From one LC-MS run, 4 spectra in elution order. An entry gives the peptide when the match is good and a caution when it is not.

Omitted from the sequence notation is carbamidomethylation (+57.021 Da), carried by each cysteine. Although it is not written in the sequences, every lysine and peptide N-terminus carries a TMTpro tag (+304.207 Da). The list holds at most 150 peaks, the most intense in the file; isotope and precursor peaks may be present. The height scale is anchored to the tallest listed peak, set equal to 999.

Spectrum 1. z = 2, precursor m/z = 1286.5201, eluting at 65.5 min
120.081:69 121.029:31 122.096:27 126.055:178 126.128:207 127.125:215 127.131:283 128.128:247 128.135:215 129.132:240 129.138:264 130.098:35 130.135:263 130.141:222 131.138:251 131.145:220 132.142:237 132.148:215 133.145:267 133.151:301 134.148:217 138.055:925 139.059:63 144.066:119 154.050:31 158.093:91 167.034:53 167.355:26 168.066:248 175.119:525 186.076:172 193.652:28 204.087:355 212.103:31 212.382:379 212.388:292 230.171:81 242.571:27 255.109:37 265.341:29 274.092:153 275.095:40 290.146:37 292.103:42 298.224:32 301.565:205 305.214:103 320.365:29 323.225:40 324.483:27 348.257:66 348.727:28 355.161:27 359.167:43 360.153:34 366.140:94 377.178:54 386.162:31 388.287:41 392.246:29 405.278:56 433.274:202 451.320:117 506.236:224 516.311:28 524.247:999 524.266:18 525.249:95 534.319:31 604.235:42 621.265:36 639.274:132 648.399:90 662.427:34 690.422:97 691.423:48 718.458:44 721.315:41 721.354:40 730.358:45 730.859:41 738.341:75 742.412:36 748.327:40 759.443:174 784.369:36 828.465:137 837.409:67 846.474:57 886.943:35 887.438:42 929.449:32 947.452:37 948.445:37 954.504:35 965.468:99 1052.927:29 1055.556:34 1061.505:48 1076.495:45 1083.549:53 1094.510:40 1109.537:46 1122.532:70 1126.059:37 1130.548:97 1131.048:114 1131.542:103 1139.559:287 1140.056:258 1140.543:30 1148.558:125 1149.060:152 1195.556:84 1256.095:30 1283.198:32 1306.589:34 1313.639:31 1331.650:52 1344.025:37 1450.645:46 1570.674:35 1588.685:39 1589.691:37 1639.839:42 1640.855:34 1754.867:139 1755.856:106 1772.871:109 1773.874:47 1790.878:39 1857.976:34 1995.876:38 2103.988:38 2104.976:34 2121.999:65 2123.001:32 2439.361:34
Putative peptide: QTRS(ph)S(ph)GS(ph)ETEQVVDFSDR (leaning, 65%); QTRS(ph)SGS(ph)ET(ph)EQVVDFSDR (doubtful, 5%); QTRS(ph)S(ph)GSET(ph)EQVVDFSDR (doubtful, 5%)
Too few site-determining ions to place the modification firmly.
Ions assigned (best match):
* 120.081 = Imm-F
* 126.128 = tag reporter
* 127.125 = tag reporter
* 127.131 = tag reporter
* 128.128 = tag reporter
* 128.135 = tag reporter
* 129.132 = tag reporter
* 129.138 = tag reporter
* 130.135 = tag reporter
* 130.141 = tag reporter
* 131.138 = tag reporter
* 131.145 = tag reporter
* 132.142 = tag reporter
* 132.148 = tag reporter
* 133.145 = tag reporter
* 133.151 = tag reporter
* 134.148 = tag reporter
* 158.093 = y(1)-NH3+
* 175.119 = y(1)+
* 290.146 = y(2)+
* 305.214 = intact tag
* 359.167 = y(3)-H2O+
* 360.153 = y(3)-NH3+
* 377.178 = y(3)+
* 405.278 = a(1)+
* 433.274 = b(1)+
* 506.236 = y(4)-H2O+
* 516.311 = b(2)-H2O+
* 524.247 = y(4)+
* 525.249 = y(4)+ iso1
* 534.319 = b(2)+
* 621.265 = y(5)-H2O+
* 639.274 = y(5)+
* 662.427 = a(3)+
* 690.422 = b(3)+
* 691.423 = b(3)+ iso1
* 721.315 = y(6)-NH3+
* 738.341 = y(6)+
* 759.443 = b(4)-H3PO4+
* 837.409 = y(7)+
* 947.452 = y(8)-H2O+
* 965.468 = y(8)+
* 1076.495 = y(9)-H2O+
* 1094.510 = y(9)+
* 1195.556 = y(10)+
* 1306.589 = y(11)-H2O+
* 1450.645 = y(13)-H3PO4+

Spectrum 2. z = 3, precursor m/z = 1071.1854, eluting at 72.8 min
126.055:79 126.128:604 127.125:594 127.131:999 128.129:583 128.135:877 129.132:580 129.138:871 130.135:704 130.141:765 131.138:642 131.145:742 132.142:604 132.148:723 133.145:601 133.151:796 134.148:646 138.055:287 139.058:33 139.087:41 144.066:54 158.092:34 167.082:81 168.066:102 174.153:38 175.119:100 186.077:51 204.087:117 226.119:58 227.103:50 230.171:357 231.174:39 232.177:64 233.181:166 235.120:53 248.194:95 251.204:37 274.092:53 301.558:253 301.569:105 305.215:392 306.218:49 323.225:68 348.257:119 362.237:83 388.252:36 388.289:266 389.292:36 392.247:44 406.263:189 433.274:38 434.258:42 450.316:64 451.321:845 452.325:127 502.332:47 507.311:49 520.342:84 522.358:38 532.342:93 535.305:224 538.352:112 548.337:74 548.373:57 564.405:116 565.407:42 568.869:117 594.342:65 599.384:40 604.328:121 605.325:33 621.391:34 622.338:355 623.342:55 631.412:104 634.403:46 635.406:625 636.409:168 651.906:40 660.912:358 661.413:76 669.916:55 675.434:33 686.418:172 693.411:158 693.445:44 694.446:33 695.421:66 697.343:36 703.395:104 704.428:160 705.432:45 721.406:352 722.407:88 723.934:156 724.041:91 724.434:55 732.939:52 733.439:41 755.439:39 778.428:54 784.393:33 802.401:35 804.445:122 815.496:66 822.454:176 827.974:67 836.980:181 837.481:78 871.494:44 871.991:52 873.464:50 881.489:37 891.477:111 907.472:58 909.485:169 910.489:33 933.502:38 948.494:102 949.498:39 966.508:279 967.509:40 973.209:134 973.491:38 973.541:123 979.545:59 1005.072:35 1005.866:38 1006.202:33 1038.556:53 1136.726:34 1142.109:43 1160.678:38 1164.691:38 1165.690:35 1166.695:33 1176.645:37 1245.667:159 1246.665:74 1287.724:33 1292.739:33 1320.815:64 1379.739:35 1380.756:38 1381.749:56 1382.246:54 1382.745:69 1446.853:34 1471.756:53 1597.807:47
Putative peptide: TESVTSGPLS(ph)PEGS(ph)PSKS(ph)PSK (fairly confident, 95%)
Mods: phosphorylation on S10, phosphorylation on S14 and phosphorylation on S18 | Theoretical neutral mass: 3210.5321 Da | Order taken from the database: P8-L9, S10-K17
Ions assigned:
* 126.128 = tag reporter
* 127.125 = tag reporter
* 127.131 = tag reporter
* 128.129 = tag reporter
* 128.135 = tag reporter
* 129.132 = tag reporter
* 129.138 = tag reporter
* 130.135 = tag reporter
* 130.141 = tag reporter
* 131.138 = tag reporter
* 131.145 = tag reporter
* 132.142 = tag reporter
* 132.148 = tag reporter
* 133.145 = tag reporter
* 133.151 = tag reporter
* 134.148 = tag reporter
* 227.103 = internal PE
* 305.215 = intact tag
* 306.218 = intact tag iso1
* 406.263 = b(1)+
* 451.321 = y(1)+
* 452.325 = y(1)+ iso1
* 507.311 = a(2)+
* 520.342 = y(2)-H2O+
* 535.305 = b(2)+
* 538.352 = y(2)+
* 568.869 = y(5)-H3PO4++
* 594.342 = a(3)+
* 604.328 = b(3)-H2O+
* 622.338 = b(3)+
* 623.342 = b(3)+ iso1
* 635.406 = y(3)+
* 636.409 = y(3)+ iso1
* 660.912 = y(7)-H3PO4++
* 661.413 = y(7)-H3PO4++ iso1
* 693.411 = a(4)+
* 703.395 = b(4)-H2O+
* 704.428 = y(4)-H3PO4+
* 705.432 = y(4)-H3PO4+ iso1
* 721.406 = b(4)+
* 722.407 = b(4)+ iso1
* 784.393 = y(4)-H2O+
* 802.401 = y(4)+
* 804.445 = b(5)-H2O+
* 822.454 = b(5)+
* 881.489 = a(6)+
* 891.477 = b(6)-H2O+
* 909.485 = b(6)+
* 910.489 = b(6)+ iso1
* 948.494 = b(7)-H2O+
* 949.498 = b(7)-H2O+ iso1
* 966.508 = b(7)+
* 967.509 = b(7)+ iso1
* 1136.726 = y(5)-H3PO4+
* 1176.645 = b(9)+
* 1245.667 = b(10)-H3PO4+
* 1246.665 = b(10)-H3PO4+ iso1
* 1320.815 = y(7)-H3PO4+
* 1471.756 = b(12)-H3PO4+

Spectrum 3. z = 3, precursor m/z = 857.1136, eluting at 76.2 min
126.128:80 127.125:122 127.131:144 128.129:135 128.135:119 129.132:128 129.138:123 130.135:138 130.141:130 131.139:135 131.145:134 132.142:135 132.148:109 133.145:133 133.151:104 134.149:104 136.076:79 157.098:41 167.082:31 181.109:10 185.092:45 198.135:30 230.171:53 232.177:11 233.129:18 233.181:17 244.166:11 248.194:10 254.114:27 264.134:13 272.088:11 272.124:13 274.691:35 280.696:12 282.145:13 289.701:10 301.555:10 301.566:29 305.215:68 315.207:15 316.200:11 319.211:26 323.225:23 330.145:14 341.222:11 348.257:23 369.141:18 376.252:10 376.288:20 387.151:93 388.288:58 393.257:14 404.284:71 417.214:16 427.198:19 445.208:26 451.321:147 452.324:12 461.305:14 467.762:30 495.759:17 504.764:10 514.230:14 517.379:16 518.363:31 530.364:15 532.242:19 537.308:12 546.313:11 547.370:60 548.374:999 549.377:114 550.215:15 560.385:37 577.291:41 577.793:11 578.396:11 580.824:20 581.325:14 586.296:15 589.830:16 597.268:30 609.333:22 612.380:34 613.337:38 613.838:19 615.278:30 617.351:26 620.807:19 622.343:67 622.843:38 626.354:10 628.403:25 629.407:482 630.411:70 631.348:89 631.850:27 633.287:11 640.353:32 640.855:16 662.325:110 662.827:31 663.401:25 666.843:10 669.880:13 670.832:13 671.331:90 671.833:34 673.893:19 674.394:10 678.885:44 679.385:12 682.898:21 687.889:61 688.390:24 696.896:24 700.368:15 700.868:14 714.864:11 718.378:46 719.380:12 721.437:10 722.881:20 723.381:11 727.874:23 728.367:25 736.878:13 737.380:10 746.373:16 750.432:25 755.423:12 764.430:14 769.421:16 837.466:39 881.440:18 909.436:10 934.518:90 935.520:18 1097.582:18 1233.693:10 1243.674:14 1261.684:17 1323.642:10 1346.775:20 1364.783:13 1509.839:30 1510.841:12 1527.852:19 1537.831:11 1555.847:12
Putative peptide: VRS(ph)PPSYSTLYPSSDPK (fairly confident, 95%)
Mods: phosphorylation on S3 | Theoretical neutral mass: 2568.3122 Da | Order taken from the database: S3-S6, S8-L10
Ions assigned:
* 126.128 = tag reporter
* 127.125 = tag reporter
* 127.131 = tag reporter
* 128.129 = tag reporter
* 128.135 = tag reporter
* 129.132 = tag reporter
* 129.138 = tag reporter
* 130.135 = tag reporter
* 130.141 = tag reporter
* 131.139 = tag reporter
* 131.145 = tag reporter
* 132.142 = tag reporter
* 132.148 = tag reporter
* 133.145 = tag reporter
* 133.151 = tag reporter
* 134.149 = tag reporter
* 136.076 = Imm-Y
* 157.098 = internal PS-CO
* 167.082 = internal PS-H2O
* 185.092 = internal PS
* 254.114 = internal PSS-H2O
* 264.134 = internal PPS-H2O
* 272.124 = internal PSS
* 274.691 = y(2)++
* 280.696 = b(2)++
* 282.145 = internal PPS
* 305.215 = intact tag
* 315.207 = b(3)-H3PO4++
* 376.288 = a(1)+
* 387.151 = internal PSSD
* 404.284 = b(1)+
* 445.208 = internal PPSY
* 451.321 = y(1)+
* 452.324 = y(1)+ iso1
* 467.762 = y(6)++
* 495.759 = b(6)-H2O++
* 504.764 = b(6)++
* 530.364 = y(2)-H2O+
* 532.242 = internal PPSYS
* 537.308 = b(7)-H3PO4++
* 548.374 = y(2)+
* 549.377 = y(2)+ iso1
* 560.385 = b(2)+
* 577.291 = b(7)-H2O++
* 577.793 = b(7)-H2O++ iso1
* 580.824 = b(8)-H3PO4++
* 581.325 = b(8)-H3PO4++ iso1
* 586.296 = b(7)++
* 620.807 = b(8)-H2O++
* 629.407 = b(3)-H3PO4+
* 630.411 = b(3)-H3PO4+ iso1
* 631.348 = b(9)-H3PO4++
* 631.850 = b(9)-H3PO4++ iso1
* 633.287 = internal PPSYST
* 663.401 = y(3)+
* 671.331 = b(9)-H2O++
* 671.833 = b(9)-H2O++ iso1
* 687.889 = b(10)-H3PO4++
* 688.390 = b(10)-H3PO4++ iso1
* 727.874 = b(10)-H2O++
* 728.367 = b(10)-NH3++
* 736.878 = b(10)++
* 737.380 = b(10)++ iso1
* 750.432 = y(4)+
* 769.421 = b(11)-H3PO4++
* 837.466 = y(5)+
* 934.518 = y(6)+
* 935.520 = y(6)+ iso1
* 1097.582 = y(7)+
* 1261.684 = b(9)-H3PO4+
* 1537.831 = b(11)-H3PO4+

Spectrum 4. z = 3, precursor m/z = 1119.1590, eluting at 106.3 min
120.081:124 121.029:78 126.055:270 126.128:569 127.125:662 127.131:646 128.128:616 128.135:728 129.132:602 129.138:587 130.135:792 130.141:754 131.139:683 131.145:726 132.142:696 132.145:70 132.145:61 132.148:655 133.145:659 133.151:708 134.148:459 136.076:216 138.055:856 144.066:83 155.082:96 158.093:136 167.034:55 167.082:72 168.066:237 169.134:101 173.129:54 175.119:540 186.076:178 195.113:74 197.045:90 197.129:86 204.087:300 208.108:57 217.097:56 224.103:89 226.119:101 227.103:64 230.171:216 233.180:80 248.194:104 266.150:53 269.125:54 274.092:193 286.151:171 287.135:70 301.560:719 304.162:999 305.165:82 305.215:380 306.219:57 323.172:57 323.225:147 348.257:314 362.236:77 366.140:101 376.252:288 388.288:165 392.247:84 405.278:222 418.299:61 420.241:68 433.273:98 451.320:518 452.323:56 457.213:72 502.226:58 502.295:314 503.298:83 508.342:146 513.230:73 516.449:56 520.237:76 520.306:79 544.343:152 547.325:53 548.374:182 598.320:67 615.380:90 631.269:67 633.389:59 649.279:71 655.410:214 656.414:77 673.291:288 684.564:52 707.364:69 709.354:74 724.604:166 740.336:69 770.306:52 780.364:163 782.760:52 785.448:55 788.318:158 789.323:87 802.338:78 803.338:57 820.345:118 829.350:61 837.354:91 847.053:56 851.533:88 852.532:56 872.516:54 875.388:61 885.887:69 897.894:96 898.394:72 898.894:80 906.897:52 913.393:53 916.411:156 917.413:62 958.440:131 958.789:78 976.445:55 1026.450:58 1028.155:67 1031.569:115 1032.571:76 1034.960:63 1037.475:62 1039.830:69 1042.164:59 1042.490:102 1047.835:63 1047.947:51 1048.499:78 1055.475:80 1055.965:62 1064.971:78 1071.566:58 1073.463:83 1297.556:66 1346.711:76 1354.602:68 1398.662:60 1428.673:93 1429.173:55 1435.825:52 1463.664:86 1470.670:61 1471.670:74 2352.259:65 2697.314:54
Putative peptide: AGSIS(ph)TLDSLDFARYSDDGNRET(ph)DER as its M+1 isotope (tentative, 40%); AGSIS(ph)TLDSLDFARY(ph)SDDGNRETDER as its M+1 isotope (doubtful, 15%); AGSIS(ph)TLDSLDFARYS(ph)DDGNRETDER as its M+1 isotope (doubtful, 10%); AGSIST(ph)LDSLDFARYSDDGNRET(ph)DER as its M+1 isotope (doubtful, 10%)
Too few site-determining ions to place the modification firmly.
Ions assigned (best match):
* 120.081 = Imm-F
* 126.128 = tag reporter
* 127.125 = tag reporter
* 127.131 = tag reporter
* 128.128 = tag reporter
* 128.135 = tag reporter
* 129.132 = tag reporter
* 129.138 = tag reporter
* 130.135 = tag reporter
* 130.141 = tag reporter
* 131.139 = tag reporter
* 131.145 = tag reporter
* 132.142 = tag reporter
* 132.145 = tag reporter
* 132.145 = tag reporter
* 132.148 = tag reporter
* 133.145 = tag reporter
* 133.151 = tag reporter
* 134.148 = tag reporter
* 136.076 = Imm-Y
* 158.093 = y(1)-NH3+
* 175.119 = y(1)+
* 286.151 = y(2)-H2O+
* 287.135 = y(2)-NH3+
* 304.162 = y(2)+
* 305.165 = y(2)+ iso1
* 305.215 = intact tag
* 306.219 = intact tag iso1
* 348.257 = a(1)+
* 376.252 = b(1)+
* 405.278 = a(2)+
* 433.273 = b(2)+
* 457.213 = internal GNRE
* 502.226 = y(4)-H3PO4+
* 502.295 = b(3)-H2O+
* 503.298 = b(3)-H2O+ iso1
* 520.306 = b(3)+
* 615.380 = b(4)-H2O+
* 631.269 = y(5)-H3PO4+
* 633.389 = b(4)+
* 906.897 = y(15)-H3PO4++
* 958.440 = y(8)-H3PO4+
* 1031.569 = b(8)-H3PO4+
* 1032.571 = b(8)-H3PO4+ iso1
* 1073.463 = y(9)-H3PO4+
* 1346.711 = b(11)-H3PO4+

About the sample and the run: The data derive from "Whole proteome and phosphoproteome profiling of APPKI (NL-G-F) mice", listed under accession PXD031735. The analysed material came from Mus musculus. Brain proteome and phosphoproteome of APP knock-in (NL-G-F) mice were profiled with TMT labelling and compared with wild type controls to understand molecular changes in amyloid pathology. Sample conditions: material: brain. Digestion: trypsin. The instrument was Q Exactive HF, and the fragmentation method was HCD.